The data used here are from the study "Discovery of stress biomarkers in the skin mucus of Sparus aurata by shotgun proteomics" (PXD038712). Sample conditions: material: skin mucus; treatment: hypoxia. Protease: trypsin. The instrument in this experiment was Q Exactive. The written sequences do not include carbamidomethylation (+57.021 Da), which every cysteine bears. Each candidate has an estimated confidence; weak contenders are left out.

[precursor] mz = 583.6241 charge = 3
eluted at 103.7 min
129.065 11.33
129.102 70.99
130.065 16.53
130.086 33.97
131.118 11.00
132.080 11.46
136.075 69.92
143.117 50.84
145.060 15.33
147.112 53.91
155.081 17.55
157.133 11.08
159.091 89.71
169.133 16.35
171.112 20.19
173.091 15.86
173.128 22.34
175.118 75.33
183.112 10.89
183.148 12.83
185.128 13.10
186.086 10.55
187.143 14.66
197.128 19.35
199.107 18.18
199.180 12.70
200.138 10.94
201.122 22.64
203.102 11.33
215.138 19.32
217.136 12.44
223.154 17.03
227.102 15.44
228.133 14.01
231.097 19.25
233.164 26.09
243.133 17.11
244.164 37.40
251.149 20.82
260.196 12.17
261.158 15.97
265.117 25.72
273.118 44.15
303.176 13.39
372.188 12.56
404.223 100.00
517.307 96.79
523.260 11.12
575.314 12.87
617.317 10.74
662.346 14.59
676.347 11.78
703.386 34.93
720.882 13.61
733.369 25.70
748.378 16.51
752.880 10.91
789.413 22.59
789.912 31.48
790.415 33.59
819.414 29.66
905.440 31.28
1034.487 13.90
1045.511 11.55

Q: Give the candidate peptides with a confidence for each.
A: {"SGQVTELEDSWITQR": "90%"}

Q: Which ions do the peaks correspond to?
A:
- y1, 175.118
- y2, 303.176
- y3, 404.223
- y4, 517.307
- y5, 703.386
- y6, 790.415
- y7, 905.440
- y8, 1034.487
- b2, 145.060
- b3, 273.118
- b4, 372.188
- W immonium, 159.091

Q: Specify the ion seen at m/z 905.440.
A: Identity of m/z 905.440: y7 - the last 7 residues (DSWITQR), charge 1+.

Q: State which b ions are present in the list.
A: b2, b3 and b4.

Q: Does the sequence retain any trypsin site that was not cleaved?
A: The peptide contains none.